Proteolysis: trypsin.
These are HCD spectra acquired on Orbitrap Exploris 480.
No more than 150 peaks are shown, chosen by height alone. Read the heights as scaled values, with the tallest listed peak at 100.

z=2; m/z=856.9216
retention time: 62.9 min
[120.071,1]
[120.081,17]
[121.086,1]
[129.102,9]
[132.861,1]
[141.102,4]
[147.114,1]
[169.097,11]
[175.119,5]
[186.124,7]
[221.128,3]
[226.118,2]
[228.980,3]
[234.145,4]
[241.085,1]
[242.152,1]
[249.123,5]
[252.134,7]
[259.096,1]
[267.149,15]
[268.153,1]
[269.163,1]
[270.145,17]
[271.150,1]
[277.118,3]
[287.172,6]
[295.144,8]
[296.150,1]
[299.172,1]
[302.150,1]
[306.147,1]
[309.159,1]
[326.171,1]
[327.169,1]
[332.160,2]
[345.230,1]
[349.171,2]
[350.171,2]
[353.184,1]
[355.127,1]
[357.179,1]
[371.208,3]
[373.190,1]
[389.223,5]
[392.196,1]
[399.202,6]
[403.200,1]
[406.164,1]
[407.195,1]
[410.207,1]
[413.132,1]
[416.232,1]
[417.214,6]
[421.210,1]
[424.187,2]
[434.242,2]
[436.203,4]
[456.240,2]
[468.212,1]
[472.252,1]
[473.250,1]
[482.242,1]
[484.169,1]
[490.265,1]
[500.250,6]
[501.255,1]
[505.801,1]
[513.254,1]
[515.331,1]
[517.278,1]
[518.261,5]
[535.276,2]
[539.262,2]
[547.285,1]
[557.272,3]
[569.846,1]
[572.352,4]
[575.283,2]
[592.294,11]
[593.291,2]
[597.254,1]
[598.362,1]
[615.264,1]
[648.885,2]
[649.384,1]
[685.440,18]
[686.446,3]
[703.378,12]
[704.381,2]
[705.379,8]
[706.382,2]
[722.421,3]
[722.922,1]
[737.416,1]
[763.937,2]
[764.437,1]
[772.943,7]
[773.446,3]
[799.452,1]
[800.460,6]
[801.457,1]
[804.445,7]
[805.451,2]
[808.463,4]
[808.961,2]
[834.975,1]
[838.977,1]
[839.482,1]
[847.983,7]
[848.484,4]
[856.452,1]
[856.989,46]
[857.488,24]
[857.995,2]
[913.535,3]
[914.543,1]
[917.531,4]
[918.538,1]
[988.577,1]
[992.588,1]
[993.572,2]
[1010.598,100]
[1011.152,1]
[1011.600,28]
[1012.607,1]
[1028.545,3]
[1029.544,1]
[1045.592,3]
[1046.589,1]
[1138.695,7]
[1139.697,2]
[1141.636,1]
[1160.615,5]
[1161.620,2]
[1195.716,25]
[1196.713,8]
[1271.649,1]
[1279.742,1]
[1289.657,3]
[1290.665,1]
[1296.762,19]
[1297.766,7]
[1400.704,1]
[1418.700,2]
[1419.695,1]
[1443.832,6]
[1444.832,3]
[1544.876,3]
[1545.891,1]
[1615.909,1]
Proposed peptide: FFEEN[Deamidated]GAIVIGVSDSK
Probability correct: 99%
Mods: deamidation on N5; Precursor error: -1.1 ppm; Intensity explained: 19%; Cleavages seen: 14 of 15; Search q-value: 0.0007; Measured neutral mass: 1711.829 Da; Residues whose order the peaks leave open: none
Marked peaks: imm(F) (120.081) | imm(F) 13C (121.086) | y1-H2O (129.102) | y1 (147.114) | y2 (234.145) | internal GAI (242.152) | a2 (267.149) | a2 13C (268.153) | b2 (295.144) | b2 13C (296.150) | y3 (349.171) | internal N[Deamidated]GAI (357.179) | internal FEE (406.164) | b3 (424.187) | y4 (436.203) | y5 (535.276) | y6 (592.294) | y7 (705.379) | y7 13C (706.382) | y8 (804.445) | y8 13C (805.451) | y9 (917.531) | y9 13C (918.538) | y10 (988.577) | y11 (1045.592) | y11 13C (1046.589) | y12 (1160.615) | y12 13C (1161.620) | y13-H2O (1271.649) | y13 (1289.657) | y13 13C (1290.665) | y14 (1418.700) | y14 13C (1419.695)